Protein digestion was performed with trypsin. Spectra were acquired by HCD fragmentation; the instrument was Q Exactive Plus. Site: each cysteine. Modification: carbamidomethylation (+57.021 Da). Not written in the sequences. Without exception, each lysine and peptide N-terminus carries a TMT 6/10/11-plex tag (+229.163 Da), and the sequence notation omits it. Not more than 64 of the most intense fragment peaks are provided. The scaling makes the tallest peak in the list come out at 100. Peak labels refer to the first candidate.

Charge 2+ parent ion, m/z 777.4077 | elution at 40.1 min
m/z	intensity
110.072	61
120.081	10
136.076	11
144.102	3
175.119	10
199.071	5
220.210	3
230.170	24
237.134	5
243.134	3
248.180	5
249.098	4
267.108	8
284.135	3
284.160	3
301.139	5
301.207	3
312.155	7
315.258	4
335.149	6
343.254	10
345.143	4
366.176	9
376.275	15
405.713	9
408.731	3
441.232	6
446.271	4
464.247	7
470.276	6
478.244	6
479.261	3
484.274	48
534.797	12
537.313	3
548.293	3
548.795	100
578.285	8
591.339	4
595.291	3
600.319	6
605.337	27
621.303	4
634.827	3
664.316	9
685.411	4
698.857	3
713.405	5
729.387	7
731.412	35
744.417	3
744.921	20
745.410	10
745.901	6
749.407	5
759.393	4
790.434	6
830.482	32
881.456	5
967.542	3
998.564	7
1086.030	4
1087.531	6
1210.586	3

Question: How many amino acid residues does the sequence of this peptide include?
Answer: A total of 11 residues.

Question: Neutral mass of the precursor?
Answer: 1552.801 Da, obtained as 2 × (m/z − 1.00728).

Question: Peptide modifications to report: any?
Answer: No, none.

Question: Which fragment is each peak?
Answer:
345.143,y_2
301.207,b_1
731.412,b_5
830.482,b_6
967.542,b_7
484.274,b_7++
548.795,b_8++
605.337,b_9++
713.405,b_5-H2O
237.134,int. VH
243.134,int. EL
249.098,int. HE-H2O
267.108,int. HE
366.176,int. VHE
479.261,int. VHEL
110.072,immonium H
136.076,immonium Y
230.170,intact tag

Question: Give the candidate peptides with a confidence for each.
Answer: ATTLDVHELYY
Conf.: 95%
Alternative assignments: nothing close

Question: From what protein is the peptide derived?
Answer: CBS domain-containing protein (DQK91_10005, A0A6P1ZHV5), residues 61 to 71.

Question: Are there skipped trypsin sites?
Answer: No missed sites.

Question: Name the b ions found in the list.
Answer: b1, b5, b6, b7, b8 and b9.